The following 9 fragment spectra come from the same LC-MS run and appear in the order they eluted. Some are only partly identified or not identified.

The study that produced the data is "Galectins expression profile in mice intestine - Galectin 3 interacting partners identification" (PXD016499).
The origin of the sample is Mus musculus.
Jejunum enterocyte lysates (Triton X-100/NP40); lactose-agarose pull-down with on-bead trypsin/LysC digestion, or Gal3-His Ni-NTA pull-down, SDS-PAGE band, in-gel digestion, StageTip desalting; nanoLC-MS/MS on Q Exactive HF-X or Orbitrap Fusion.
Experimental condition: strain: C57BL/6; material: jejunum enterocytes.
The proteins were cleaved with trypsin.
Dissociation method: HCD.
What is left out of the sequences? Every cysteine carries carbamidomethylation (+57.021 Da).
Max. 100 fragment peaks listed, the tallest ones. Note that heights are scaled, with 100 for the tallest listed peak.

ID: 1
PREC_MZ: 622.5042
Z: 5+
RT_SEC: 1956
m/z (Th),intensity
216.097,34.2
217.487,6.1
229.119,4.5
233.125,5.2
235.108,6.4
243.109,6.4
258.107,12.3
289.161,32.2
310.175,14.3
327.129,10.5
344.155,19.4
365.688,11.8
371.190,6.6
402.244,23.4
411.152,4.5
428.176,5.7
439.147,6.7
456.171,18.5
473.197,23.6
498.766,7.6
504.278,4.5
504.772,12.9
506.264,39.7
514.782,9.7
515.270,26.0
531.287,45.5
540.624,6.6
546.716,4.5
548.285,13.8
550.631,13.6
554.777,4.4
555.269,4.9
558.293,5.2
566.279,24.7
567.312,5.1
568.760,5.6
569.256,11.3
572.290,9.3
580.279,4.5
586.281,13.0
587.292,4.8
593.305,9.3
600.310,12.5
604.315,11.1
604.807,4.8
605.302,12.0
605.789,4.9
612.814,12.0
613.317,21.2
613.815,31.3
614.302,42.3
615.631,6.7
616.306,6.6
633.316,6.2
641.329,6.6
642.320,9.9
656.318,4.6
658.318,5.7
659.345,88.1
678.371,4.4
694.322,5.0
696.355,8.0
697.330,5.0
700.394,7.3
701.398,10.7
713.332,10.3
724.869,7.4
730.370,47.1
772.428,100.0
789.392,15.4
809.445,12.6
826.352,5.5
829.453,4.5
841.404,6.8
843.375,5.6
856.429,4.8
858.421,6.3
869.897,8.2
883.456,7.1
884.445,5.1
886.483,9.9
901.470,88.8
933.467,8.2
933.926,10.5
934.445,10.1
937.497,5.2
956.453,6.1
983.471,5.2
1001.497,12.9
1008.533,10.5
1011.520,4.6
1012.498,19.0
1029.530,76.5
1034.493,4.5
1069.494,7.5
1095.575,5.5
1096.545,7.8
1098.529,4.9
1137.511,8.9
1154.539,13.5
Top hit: VQLGKDNHHQGSHGDGAQVN[Deamidated]GIQPEEISR
Assignment confidence: long shot, 30%
Alternatives: other [likely, 70%]
What each peak is: 365.688 is y6++, 504.278 is y4, 506.264 is b9-H2O++, 514.782 is y9++, 515.270 is b9++, 572.290 is y10++, 580.279 is b17+++, 612.814 is y11-H2O++, 613.317 is y11-NH3++, 613.815 is y11-NH3++ isotope, 633.316 is y5, 642.320 is b12-H2O++, 694.322 is b20+++, 713.332 is b21+++, 730.370 is y6, 841.404 is y7-NH3, 858.421 is y7, 869.897 is b17++, 933.926 is b18++, 983.471 is b19++, 1011.520 is b9-H2O, 1012.498 is b9-NH3, 1029.530 is b9, 1069.494 is b21++

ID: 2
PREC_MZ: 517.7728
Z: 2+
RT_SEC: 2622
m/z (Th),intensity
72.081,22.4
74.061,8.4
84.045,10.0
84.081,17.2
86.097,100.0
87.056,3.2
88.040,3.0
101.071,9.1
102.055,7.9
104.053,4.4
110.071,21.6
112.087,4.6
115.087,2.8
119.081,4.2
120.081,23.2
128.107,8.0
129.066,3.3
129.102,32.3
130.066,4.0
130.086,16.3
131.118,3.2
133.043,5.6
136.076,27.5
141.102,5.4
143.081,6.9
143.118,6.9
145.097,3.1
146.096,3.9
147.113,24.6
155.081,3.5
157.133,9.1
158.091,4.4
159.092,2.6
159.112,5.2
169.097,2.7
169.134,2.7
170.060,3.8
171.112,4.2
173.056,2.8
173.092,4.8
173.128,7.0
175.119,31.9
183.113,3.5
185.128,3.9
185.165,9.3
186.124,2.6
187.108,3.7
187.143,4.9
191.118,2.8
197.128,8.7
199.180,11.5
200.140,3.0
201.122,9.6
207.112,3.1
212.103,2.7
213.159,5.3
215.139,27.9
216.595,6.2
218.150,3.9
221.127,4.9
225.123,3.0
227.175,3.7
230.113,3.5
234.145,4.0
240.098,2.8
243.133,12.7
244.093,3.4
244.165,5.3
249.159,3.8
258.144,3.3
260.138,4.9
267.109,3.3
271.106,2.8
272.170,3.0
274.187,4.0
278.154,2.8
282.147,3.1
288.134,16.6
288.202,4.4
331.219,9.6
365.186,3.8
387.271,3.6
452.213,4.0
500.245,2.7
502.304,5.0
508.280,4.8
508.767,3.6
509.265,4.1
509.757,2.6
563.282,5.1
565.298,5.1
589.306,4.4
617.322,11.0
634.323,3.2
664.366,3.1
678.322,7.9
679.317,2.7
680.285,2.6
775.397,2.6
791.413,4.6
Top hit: [Delta:H(2)C(2)]-FNISTDRR
Assignment confidence: toss-up, 50%
Alternatives: ELLGNCLSK selected as M+1 [long shot, 5%]; other [toss-up, 45%]
Different peptides fit this precursor.
What each peak is (top candidate): 74.061 is imm. T, 86.097 is imm. L/I, 87.056 is imm. N, 88.040 is imm. D, 112.087 is imm. R-NH3, 120.081 is imm. F, 146.096 is a1, 158.091 is y1-NH3, 175.119 is y1, 260.138 is a2, 271.106 is b2-NH3, 288.134 is b2, 331.219 is y2, 508.767 is precursor-H2O++, 509.265 is precursor-H2O++ isotope, 634.323 is y5

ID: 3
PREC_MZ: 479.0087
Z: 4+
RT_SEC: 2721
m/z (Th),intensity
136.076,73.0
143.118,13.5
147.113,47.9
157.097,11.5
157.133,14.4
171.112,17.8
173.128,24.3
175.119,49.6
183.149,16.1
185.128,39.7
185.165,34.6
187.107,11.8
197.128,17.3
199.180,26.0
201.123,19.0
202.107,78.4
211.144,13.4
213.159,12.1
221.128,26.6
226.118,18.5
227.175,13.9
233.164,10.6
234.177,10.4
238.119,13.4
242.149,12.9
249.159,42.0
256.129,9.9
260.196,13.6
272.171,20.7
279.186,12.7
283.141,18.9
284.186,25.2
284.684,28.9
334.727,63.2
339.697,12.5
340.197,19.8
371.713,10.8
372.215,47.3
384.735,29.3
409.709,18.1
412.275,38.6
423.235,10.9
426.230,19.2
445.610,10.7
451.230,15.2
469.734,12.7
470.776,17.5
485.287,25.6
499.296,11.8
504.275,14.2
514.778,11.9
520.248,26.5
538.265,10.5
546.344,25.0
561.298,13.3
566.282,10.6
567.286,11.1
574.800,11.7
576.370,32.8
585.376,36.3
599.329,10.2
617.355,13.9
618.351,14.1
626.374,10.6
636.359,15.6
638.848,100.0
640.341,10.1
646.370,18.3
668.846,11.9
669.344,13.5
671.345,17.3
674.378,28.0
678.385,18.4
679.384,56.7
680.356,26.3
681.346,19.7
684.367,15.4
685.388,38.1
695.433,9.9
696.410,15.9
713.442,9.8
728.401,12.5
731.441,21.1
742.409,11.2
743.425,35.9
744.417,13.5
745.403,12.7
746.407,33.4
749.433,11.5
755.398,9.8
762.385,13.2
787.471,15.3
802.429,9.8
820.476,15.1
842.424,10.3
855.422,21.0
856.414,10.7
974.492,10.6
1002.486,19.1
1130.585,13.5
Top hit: [Delta:H(2)C(2)]-QAGPASVPLRTEEEFKK
Assignment confidence: toss-up, 40%
Alternatives: other [toss-up, 60%]
What each peak is: 147.113 is y1, 226.118 is b2, 283.141 is b3, 423.235 is a5, 426.230 is y10+++, 451.230 is b5, 520.248 is b6-H2O, 538.265 is b6, 638.848 is y10++, 679.384 is y11-H2O++, 680.356 is y5

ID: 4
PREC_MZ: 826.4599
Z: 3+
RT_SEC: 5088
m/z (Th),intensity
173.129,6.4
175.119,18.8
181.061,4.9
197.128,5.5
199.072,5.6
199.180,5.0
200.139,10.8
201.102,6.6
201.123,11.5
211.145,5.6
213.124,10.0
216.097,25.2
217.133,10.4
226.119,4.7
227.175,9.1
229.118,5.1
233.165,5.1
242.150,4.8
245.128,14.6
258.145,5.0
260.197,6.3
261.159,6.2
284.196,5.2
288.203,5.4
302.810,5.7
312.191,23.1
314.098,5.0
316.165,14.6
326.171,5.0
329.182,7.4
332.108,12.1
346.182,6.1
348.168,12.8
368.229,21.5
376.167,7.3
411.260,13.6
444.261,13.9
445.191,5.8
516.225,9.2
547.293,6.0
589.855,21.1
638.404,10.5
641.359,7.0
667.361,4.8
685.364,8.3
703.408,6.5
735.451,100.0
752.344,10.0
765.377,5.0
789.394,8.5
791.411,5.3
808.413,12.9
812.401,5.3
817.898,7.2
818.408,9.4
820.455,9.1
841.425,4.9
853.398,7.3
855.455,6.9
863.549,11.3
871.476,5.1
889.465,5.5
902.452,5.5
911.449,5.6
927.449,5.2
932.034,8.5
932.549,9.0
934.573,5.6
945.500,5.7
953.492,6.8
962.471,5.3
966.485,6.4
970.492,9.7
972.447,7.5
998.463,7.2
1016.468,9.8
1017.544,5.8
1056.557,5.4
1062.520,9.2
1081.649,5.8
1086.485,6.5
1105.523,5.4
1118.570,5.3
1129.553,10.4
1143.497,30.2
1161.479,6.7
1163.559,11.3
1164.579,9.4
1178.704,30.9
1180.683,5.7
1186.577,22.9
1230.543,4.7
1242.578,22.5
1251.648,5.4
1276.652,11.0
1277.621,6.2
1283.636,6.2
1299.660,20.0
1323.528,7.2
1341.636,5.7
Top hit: unassigned

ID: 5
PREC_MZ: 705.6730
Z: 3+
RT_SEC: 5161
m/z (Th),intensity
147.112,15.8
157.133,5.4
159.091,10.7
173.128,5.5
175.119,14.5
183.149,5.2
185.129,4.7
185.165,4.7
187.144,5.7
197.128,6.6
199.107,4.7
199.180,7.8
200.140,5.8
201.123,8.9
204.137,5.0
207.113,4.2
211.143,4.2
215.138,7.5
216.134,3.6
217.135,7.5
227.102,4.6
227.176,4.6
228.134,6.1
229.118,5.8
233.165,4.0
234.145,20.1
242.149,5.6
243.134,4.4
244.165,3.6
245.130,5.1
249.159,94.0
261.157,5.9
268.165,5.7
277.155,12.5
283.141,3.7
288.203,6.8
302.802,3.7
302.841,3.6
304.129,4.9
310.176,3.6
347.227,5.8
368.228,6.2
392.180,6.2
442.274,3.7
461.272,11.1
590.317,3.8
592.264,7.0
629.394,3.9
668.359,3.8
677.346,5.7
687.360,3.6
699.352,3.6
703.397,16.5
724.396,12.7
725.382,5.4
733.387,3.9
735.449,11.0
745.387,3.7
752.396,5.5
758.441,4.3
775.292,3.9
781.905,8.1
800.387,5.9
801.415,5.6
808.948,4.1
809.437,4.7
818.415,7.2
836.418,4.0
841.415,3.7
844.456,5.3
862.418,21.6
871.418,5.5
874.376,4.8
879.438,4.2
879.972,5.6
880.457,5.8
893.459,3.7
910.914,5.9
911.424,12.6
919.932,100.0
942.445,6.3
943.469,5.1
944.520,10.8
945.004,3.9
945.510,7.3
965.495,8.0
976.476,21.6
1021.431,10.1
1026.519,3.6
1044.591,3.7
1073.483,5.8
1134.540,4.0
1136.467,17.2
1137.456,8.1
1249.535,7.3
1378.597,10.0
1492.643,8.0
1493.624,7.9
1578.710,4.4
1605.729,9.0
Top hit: YIDCDLN[Deamidated]RVFDLENLSK
Assignment confidence: likely, 80%
Alternatives: other [long shot, 20%]
What each peak is: 147.112 is y1, 173.128 is int. LS-CO, 200.140 is int. NL-CO, 201.123 is int. LS, 215.138 is int. LE-CO, 216.134 is y2-H2O, 228.134 is int. NL, 229.118 is int. ID, 234.145 is y2, 243.134 is int. LE, 249.159 is a2, 277.155 is b2, 347.227 is y3, 392.180 is b3, 461.272 is y4, 590.317 is y5, 703.397 is y6, 818.415 is y7, 862.418 is y14++, 910.914 is y15-H2O++, 911.424 is y15-NH3++, 919.932 is y15++, 965.495 is y8, 976.476 is y16++

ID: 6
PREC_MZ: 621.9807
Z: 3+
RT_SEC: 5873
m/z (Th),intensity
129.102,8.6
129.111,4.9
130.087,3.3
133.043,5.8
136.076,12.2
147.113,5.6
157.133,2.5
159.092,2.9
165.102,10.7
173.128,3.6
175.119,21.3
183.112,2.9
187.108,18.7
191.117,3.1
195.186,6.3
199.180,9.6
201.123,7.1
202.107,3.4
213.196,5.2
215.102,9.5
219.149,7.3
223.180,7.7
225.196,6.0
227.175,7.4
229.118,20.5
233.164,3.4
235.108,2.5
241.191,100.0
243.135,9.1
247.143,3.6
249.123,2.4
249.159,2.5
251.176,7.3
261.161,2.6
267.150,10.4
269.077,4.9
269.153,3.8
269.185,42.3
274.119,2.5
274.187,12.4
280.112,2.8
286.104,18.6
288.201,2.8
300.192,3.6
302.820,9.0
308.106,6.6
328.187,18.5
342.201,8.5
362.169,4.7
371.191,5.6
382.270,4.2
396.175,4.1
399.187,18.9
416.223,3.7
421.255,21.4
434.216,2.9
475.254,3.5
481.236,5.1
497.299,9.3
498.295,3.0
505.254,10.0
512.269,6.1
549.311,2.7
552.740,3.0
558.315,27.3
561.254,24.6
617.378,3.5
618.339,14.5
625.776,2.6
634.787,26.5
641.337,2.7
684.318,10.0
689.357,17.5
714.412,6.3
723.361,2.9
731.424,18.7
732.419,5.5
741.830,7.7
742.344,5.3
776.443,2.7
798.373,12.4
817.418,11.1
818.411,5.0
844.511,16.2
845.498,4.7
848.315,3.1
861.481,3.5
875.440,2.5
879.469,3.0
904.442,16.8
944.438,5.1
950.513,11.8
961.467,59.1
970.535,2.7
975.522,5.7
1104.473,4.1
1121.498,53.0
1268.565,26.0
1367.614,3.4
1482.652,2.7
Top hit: [Acetyl]-LILDVFCGSQMHFVR
Assignment confidence: likely, 75%
Alternatives: other [long shot, 25%]
What each peak is: 133.043 is imm. C(cam), 175.119 is y1, 187.108 is int. DV-CO, 199.180 is int. IL-CO, 201.123 is int. LD-CO, 215.102 is int. DV, 219.149 is int. VF-CO, 227.175 is int. IL, 229.118 is int. LD, 241.191 is a2, 247.143 is int. VF, 251.176 is b2-H2O, 269.185 is b2, 274.187 is y2, 280.112 is int. FC-CO, 308.106 is int. FC, 328.187 is int. LDV, 342.201 is int. ILD, 362.169 is int. DVF, 382.270 is b3, 421.255 is y3, 475.254 is int. LDVF, 481.236 is y8++, 497.299 is b4, 552.740 is y9-NH3++, 558.315 is y4, 561.254 is y9++, 625.776 is y10-H2O++, 634.787 is y10++, 684.318 is y11++, 689.357 is y5, 741.830 is y12++, 798.373 is y13++, 817.418 is y6, 904.442 is y7, 944.438 is y8-NH3, 961.467 is y8, 1104.473 is y9-NH3, 1121.498 is y9, 1268.565 is y10, 1367.614 is y11, 1482.652 is y12

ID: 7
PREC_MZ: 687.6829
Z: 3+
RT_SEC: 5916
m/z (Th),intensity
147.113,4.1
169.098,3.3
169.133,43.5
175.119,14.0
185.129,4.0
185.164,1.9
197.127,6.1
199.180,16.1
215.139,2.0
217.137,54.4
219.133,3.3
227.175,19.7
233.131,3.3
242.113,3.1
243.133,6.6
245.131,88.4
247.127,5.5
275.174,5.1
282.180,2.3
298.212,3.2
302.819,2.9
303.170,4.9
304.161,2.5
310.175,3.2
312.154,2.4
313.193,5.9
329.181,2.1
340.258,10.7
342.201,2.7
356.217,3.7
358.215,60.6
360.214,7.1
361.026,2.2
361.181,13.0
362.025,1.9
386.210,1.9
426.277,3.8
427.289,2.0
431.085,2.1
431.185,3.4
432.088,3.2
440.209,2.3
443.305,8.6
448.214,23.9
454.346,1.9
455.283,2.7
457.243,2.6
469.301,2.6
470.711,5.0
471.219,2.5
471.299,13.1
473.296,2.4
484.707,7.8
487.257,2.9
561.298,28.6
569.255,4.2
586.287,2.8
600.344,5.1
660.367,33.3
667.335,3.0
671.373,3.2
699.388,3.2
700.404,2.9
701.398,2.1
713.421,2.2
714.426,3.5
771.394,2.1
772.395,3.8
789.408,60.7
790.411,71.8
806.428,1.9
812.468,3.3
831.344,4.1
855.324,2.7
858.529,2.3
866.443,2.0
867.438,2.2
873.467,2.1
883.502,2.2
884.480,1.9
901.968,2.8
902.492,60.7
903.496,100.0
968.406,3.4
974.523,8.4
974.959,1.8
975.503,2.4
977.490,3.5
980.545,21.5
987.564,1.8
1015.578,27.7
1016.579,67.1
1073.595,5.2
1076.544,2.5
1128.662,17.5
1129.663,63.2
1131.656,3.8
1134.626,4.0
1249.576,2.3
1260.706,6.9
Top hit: [Delta:H(2)C(2)]-IGDQEFDHLPALLEFYK
Assignment confidence: toss-up, 40%
Alternatives: other [toss-up, 60%]
What each peak is: 147.113 is y1, 169.133 is a2, 197.127 is b2, 310.175 is y2, 312.154 is b3, 440.209 is b4, 457.243 is y3, 484.707 is b8++, 569.255 is b5, 586.287 is y4, 831.344 is b7, 866.443 is y14-H2O++, 867.438 is b15-H2O++, 883.502 is y7, 968.406 is b8, 980.545 is y8, 1249.576 is b11

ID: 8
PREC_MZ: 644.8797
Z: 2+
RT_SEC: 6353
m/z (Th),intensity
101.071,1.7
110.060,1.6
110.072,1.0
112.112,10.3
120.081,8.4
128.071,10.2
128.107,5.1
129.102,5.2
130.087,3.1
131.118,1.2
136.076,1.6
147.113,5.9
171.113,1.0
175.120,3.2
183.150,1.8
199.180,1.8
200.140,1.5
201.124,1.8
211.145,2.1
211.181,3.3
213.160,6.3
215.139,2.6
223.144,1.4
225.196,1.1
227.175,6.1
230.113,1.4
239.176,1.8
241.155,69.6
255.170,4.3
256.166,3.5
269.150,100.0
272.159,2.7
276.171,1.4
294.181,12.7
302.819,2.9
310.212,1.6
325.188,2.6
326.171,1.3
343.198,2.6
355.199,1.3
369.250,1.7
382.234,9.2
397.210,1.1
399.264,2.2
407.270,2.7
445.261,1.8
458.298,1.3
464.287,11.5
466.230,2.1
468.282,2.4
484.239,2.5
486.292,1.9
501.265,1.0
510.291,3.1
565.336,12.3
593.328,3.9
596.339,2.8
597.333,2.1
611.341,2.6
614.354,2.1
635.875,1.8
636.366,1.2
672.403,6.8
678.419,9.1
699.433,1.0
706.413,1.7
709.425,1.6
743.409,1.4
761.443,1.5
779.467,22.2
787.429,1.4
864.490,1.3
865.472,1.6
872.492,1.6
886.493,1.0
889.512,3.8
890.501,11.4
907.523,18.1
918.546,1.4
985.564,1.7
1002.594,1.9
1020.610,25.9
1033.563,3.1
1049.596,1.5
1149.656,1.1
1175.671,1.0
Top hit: [Delta:H(2)C(2)]-IEIQTLTGLFK
Assignment confidence: likely, 80%
Alternatives: other [long shot, 20%]
What each peak is: 101.071 is imm. Q, 112.112 is a1, 120.081 is imm. F, 129.102 is y1-H2O, 130.087 is y1-NH3, 147.113 is y1, 171.113 is int. GL, 215.139 is int. TL, 230.113 is int. QT, 241.155 is a2, 269.150 is b2, 272.159 is int. LTG, 276.171 is y2-H2O, 294.181 is y2, 325.188 is int. IQT-H2O, 343.198 is int. IQT, 382.234 is b3, 445.261 is y8-H2O++, 464.287 is y4, 510.291 is b4, 565.336 is y5, 593.328 is b5-H2O, 611.341 is b5, 635.875 is precursor-H2O++, 636.366 is precursor-NH3++, 678.419 is y6, 706.413 is b6-H2O, 779.467 is y7, 864.490 is b8-H2O, 865.472 is b8-NH3, 889.512 is y8-H2O, 890.501 is y8-NH3, 907.523 is y8, 1002.594 is y9-H2O, 1020.610 is y9, 1149.656 is y10

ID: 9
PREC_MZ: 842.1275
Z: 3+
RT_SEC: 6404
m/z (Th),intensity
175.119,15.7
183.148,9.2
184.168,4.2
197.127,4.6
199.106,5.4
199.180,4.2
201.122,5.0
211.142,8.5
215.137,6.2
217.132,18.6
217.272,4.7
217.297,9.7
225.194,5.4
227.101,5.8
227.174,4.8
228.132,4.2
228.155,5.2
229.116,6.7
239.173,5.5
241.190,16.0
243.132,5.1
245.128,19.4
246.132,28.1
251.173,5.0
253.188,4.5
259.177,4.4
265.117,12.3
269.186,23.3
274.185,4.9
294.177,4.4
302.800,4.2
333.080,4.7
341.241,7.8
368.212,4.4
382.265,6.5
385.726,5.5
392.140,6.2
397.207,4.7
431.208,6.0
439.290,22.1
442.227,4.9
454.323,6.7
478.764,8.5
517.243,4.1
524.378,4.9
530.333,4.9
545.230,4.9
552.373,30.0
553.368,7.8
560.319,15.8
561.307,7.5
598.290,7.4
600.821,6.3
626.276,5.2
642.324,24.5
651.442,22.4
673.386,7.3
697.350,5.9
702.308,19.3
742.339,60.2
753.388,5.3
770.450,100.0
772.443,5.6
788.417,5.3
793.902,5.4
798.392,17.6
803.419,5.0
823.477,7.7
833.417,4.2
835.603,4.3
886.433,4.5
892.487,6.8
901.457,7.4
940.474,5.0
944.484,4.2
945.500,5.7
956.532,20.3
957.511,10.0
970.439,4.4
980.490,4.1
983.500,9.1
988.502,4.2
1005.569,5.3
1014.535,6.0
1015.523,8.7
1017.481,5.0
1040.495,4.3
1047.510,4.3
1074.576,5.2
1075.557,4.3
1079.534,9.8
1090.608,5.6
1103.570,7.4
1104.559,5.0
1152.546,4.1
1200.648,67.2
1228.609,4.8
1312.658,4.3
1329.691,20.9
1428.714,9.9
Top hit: [Acetyl]-LLLGLVGDCLVEPFWPLGTGVAR
Assignment confidence: very likely, 85%
Alternatives: other [long shot, 15%]
What each peak is: 175.119 is y1, 228.132 is int. GVA, 241.190 is a2, 251.173 is b2-H2O, 269.186 is b2, 382.265 is b3, 385.726 is y8++, 431.208 is int. PFW, 439.290 is b4, 478.764 is y9++, 524.378 is a5, 552.373 is b5, 560.319 is y6, 600.821 is y11++, 651.442 is b6, 673.386 is y7, 770.450 is y8, 823.477 is b8, 956.532 is y9, 1200.648 is y11, 1312.658 is y12-NH3, 1329.691 is y12